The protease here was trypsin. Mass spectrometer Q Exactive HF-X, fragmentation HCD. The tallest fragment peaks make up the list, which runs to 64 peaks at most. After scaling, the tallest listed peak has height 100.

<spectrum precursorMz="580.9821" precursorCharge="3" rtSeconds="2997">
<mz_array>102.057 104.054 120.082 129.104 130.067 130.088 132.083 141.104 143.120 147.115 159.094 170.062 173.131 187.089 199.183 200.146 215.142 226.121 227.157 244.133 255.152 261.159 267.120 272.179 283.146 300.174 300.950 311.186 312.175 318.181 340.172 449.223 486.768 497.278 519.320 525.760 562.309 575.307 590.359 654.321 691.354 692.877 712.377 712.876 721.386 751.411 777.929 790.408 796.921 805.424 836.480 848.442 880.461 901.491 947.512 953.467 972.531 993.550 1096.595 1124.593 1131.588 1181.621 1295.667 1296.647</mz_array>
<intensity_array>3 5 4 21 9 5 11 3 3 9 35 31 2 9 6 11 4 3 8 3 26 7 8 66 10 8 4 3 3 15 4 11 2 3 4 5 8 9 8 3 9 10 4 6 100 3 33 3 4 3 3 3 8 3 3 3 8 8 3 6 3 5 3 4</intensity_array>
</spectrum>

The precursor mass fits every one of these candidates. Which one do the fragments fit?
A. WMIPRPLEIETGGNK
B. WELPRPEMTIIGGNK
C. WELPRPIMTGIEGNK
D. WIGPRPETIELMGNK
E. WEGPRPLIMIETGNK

It is D, WIGPRPETIELMGNK. Matched ions (b and y): 5 for A, 5 for B, 7 for C, 12 for D and 5 for E.

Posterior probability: 99%
What each peak is: 102.06 [E immonium], 104.05 [M immonium], 129.10 [y1-H2O], 130.09 [y1-NH3], 147.12 [y1], 159.09 [W immonium], 215.14 [TI internal], 244.13 [y2-NH3], 261.16 [y2], 272.18 [a2], 300.17 [b2], 311.19 [GPR internal], 318.18 [y3], 449.22 [y4], 562.31 [y5], 575.31 [precursor-NH3(3+)], 691.35 [y6], 692.88 [y12(2+)], 712.38 [b12(2+)], 712.88 [y13-NH3(2+)], 721.39 [y13(2+)], 777.93 [y14(2+)], 1131.59 [y10]